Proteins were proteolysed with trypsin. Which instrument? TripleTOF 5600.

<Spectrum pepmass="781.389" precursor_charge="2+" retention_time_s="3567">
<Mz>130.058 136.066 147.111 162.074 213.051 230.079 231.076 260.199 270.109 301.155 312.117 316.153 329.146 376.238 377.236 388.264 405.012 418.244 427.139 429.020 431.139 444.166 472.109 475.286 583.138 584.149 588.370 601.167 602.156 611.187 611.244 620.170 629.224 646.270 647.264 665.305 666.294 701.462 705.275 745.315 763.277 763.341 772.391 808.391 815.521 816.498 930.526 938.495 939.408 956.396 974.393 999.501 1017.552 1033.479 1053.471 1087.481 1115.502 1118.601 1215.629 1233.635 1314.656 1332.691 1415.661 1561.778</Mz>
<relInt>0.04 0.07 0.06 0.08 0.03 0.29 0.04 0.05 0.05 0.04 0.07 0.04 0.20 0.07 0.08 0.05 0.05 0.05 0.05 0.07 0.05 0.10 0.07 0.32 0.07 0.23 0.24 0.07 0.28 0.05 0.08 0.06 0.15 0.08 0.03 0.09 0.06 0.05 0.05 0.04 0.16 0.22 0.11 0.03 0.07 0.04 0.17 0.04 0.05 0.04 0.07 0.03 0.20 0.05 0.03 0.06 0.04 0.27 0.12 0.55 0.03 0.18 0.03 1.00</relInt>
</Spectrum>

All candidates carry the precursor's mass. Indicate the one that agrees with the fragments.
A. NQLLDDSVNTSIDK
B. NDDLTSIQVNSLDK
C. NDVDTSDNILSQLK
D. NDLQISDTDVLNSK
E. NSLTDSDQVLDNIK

Answer C: NDVDTSDNILSQLK.

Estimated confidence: 99%
Ion assignments: {"y1": 147.111, "b2-NH3": 213.051, "b2": 230.079, "y2": 260.199, "a3": 301.155, "b3-NH3": 312.117, "b3": 329.146, "b4-NH3": 427.139, "b4": 444.166, "y4": 475.286, "y5": 588.370, "y6": 701.462, "prec-H2O²⁺": 772.391, "y8": 930.526, "b9-H2O": 956.396, "b9": 974.393, "y9": 1017.552, "b10": 1087.481, "y10": 1118.601, "y11-H2O": 1215.629, "y11": 1233.635, "y12": 1332.691, "b13": 1415.661}